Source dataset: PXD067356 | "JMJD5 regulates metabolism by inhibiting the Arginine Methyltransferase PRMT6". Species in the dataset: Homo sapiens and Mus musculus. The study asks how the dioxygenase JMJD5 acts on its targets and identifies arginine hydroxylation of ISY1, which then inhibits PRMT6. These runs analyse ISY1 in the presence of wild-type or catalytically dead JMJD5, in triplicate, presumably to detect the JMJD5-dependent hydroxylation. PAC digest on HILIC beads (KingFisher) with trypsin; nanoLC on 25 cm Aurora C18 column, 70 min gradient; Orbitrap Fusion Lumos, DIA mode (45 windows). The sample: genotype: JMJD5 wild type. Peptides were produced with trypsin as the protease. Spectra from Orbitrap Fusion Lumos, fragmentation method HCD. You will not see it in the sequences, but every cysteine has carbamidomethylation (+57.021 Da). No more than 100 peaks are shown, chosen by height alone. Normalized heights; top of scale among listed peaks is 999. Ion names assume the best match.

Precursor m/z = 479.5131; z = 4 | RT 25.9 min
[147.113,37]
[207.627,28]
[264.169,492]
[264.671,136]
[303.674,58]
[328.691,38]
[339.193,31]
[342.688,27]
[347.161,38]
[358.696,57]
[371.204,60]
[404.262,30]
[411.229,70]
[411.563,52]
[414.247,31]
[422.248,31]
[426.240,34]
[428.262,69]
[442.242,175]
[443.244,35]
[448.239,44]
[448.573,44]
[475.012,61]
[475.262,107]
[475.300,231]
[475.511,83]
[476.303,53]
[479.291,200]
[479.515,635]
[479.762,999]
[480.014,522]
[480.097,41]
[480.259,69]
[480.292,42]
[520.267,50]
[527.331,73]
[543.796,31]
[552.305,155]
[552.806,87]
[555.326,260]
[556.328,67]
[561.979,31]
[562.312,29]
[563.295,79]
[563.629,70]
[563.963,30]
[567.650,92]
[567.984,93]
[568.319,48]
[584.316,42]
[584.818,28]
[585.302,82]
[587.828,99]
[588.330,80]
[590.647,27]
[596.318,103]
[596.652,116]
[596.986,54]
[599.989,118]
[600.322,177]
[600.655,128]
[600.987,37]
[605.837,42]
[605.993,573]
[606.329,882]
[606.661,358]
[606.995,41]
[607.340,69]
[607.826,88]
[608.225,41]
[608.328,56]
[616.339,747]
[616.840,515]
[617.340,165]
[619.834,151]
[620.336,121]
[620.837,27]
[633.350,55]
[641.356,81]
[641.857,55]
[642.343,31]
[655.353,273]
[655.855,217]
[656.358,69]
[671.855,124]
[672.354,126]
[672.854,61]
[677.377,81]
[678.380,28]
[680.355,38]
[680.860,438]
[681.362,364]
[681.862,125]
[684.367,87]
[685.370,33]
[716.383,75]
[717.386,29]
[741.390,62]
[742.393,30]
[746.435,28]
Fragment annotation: 147.113 y1 +K | 404.262 y3 +RT | 475.300 y4 +A | 303.674 y5++ +M | 677.377 y6 +A | 339.193 y6++ | 552.305 y10++ | 587.828 y11++ +A | 616.339 y12++ +G | 411.229 y12+++ | 680.860 y13++ +E | 567.650 y16+++ +RAI | 605.993 y17+++ +D | 371.204 b3 +VDR | 442.242 b4 +A | 555.326 b5 +I | 684.367 b6 +E | 342.688 b6++ | 741.390 b7 +G | 584.316 b11++ | 619.834 b12++ +A | 655.353 b13++ +A | 543.796 y10-NH3++ | 607.826 y12-NH3++ | 671.855 y13-H2O++ | 414.247 a4 | 527.331 a5 | 475.012 precursor-H2O++++ | 475.262 precursor-NH3++++ | 479.515 precursor++++ | 411.563 y12+++ isotope | 443.244 b4 isotope | 475.511 precursor-NH3++++ isotope | 476.303 y4 isotope | 479.762 precursor++++ isotope | 480.014 precursor++++ 2nd isotope | 552.806 y10++ isotope | 556.328 b5 isotope | 567.984 y16+++ isotope | 568.319 y16+++ 2nd isotope | 584.818 b11++ isotope | 588.330 y11++ isotope | 606.329 y17+++ isotope | 606.661 y17+++ 2nd isotope | 606.995 y17+++ 3rd isotope | 608.328 y12-NH3++ isotope | 616.840 y12++ isotope | 617.340 y12++ 2nd isotope | 620.336 b12++ isotope | 620.837 b12++ 2nd isotope | 655.855 b13++ isotope | 656.358 b13++ 2nd isotope | 672.354 y13-H2O++ isotope | 672.854 y13-H2O++ 2nd isotope | 678.380 y6 isotope | 681.362 y13++ isotope | 681.862 y13++ 2nd isotope | 685.370 b6 isotope | 742.393 b7 isotope
ID: VDRAIEGAQRAAAMARTK, probability 0.99
Theoretical neutral mass: 1914.0218 Da; Bond coverage: 14 of 17; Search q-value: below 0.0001; Order not shown by the fragments: Q9-A11, R16-T17